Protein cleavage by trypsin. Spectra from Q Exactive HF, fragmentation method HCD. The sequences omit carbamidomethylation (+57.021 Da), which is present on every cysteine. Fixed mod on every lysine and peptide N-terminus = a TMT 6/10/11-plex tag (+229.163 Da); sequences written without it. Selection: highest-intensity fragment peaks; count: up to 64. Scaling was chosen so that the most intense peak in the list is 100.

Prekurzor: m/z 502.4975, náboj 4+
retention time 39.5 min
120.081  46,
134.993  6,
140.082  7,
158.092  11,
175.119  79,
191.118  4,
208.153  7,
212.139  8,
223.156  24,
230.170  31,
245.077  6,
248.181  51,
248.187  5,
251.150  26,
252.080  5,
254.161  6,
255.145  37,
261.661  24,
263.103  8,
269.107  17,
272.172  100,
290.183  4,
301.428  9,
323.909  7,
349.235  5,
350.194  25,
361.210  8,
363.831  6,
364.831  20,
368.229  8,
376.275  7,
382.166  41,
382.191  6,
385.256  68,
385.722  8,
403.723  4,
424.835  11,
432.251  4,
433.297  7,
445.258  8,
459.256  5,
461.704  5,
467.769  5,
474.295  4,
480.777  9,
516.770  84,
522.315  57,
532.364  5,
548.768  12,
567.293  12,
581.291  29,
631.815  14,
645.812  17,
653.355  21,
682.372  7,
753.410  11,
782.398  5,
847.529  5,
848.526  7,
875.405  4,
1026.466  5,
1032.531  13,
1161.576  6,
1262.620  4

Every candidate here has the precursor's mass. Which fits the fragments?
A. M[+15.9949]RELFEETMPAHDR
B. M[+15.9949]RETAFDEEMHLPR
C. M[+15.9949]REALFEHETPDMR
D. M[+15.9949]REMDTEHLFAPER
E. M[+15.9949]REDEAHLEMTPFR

Selected: B, M[+15.9949]RETAFDEEMHLPR. b and y ions that find a matching peak: 1 for A, 9 for B, 1 for C, 1 for D and 1 for E.

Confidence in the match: 99%
Matched peaks:
175.119,y1
272.172,y2
385.256,y3
522.315,y4
261.661,y4²⁺
653.355,y5
782.398,y6
1026.466,y8
548.768,b7²⁺
158.092,y1-NH3
254.161,y2-H2O
255.145,y2-NH3
368.229,y3-NH3
1032.531,b7-CH4SO
1161.576,b8-CH4SO
223.156,internal HL-CO
245.077,internal DE
251.150,internal HL
263.103,internal FD
269.107,internal MH
382.191,internal MHL
120.081,immonium F
230.170,cleaved tag